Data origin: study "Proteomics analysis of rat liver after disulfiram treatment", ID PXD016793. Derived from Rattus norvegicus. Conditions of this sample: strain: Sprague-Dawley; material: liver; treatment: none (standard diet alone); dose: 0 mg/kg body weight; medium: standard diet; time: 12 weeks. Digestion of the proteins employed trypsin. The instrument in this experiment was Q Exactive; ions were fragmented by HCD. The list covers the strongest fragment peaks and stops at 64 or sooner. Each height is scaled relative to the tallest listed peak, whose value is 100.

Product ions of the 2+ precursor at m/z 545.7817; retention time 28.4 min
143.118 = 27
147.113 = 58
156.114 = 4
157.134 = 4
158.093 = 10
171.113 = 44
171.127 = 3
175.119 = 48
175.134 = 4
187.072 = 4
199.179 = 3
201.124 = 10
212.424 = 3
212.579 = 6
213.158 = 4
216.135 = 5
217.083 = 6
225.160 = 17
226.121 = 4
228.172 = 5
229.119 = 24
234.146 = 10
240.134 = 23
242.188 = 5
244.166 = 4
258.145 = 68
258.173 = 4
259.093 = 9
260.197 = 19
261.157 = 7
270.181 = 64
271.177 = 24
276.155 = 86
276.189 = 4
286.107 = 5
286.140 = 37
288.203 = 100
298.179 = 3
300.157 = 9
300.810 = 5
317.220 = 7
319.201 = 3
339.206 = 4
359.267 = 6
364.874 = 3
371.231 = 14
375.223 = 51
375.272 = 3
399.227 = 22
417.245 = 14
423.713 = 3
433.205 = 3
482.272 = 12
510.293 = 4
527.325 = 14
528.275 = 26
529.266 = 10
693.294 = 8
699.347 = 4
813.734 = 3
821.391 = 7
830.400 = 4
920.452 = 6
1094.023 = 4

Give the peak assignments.
147.113 (y1), 261.157 (y2), 433.205 (y4), 693.294 (y6), 821.391 (y7), 920.452 (y8), 171.113 (b2), 270.181 (b3), 830.400 (b8), 143.118 (a2), 242.188 (a3)

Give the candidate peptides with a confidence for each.
AVVKMEGDNK (0.95)

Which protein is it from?
Fatty acid-binding protein, liver (Fabp1, P02692), residues 81 to 90.

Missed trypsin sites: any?
Count: 1. Location: after K4.

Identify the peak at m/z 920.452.
At m/z 920.452: y8, corresponding to the last 8 residues (VKMEGDNK), charge 1+.

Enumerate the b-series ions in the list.
b2, b3 and b8.